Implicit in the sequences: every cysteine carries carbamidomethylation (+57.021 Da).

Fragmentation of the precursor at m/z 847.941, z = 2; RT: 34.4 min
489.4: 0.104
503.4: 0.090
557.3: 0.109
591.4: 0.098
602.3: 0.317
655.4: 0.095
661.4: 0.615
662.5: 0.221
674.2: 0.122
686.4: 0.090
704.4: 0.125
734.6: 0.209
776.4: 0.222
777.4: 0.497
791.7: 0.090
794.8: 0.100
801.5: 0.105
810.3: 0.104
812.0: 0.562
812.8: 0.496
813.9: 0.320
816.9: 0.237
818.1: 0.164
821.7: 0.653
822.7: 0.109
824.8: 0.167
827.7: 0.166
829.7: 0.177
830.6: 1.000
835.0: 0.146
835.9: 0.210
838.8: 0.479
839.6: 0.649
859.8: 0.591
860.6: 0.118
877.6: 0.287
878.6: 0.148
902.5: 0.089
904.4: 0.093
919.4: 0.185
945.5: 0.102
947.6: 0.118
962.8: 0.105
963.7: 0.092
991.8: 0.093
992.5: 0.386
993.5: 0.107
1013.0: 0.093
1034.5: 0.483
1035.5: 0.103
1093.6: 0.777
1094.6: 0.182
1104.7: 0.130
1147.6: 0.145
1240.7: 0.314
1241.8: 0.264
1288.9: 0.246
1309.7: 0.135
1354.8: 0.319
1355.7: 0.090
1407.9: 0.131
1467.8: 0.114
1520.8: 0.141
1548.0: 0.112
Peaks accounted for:
661.4,y5
776.4,y6 +D
877.6,y7 +T
992.5,y8 +D
1093.6,y9 +T
1240.7,y10 +F
1354.8,y11 +N
1467.8,y12 +L
734.6,y12 2+
791.7,y13 2+ +N
602.3,b5
919.4,b8 +TDT
1034.5,b9 +D
1407.9,b12 +PYL
1520.8,b13 +L
686.4,b6-NH3
801.5,b7-NH3
902.5,b8-NH3
838.8,prec-H2O 2+
662.5,y5 M+1
878.6,y7 M+1
993.5,y8 M+1
1035.5,b9 M+1
1094.6,y9 M+1
1241.8,y10 M+1
1355.7,y11 M+1
Matches:
* INLNFTDTDPYLLR (prob. 99%)
Modifications: none | Molecular formula: C77H119N19O24 | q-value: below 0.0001 | Order taken from the database: P10-L12

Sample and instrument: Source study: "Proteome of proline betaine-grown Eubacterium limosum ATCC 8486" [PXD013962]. Source species: Eubacterium limosum. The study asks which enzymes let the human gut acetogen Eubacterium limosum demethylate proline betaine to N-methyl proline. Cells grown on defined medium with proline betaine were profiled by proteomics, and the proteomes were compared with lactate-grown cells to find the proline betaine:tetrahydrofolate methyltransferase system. Enzymatic digestion was performed using trypsin. The measurements were made on Orbitrap Fusion. Low-resolution MS/MS; allow 0.5 m/z on fragment masses.